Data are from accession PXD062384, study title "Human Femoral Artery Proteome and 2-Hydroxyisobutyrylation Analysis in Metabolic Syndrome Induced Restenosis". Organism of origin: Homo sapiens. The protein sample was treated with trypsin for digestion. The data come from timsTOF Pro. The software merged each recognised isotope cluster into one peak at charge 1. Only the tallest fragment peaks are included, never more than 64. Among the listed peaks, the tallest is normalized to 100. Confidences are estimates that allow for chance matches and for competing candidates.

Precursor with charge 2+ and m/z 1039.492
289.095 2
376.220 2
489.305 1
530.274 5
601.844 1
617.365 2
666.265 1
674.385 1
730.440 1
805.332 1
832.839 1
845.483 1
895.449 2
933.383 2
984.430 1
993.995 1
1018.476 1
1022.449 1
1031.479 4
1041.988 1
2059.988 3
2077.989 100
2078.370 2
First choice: C[Carbamidomethyl]QKIC[Carbamidomethyl]DQWDNLGALTQK
Confidence: 90%
Not ruled out: nothing close
Modifications: carbamidomethylation on C1 and carbamidomethylation on C5
Elemental formula: C87H140N26O29S2
Calculated mass: 2076.9721 Da
Cleavages seen: 8 of 16
Protein match: Alpha-actinin-1 (ACTN1, P12814)
Position in protein: 476-492
Protein's organism: Homo sapiens
Measured neutral mass: 2076.969 Da
Residues whose order the peaks leave open: C1-Q2, K3-I4, C5-D6, W8-N10, G12-A13, T15-K17
Peak annotations:
376.220 y3+
489.305 y4+
617.365 y6+
730.440 y7+
895.449 y15++
289.095 b2+
530.274 b4+
805.332 b6+
933.383 b7+
666.265 b10-NH3++
2077.989 parent+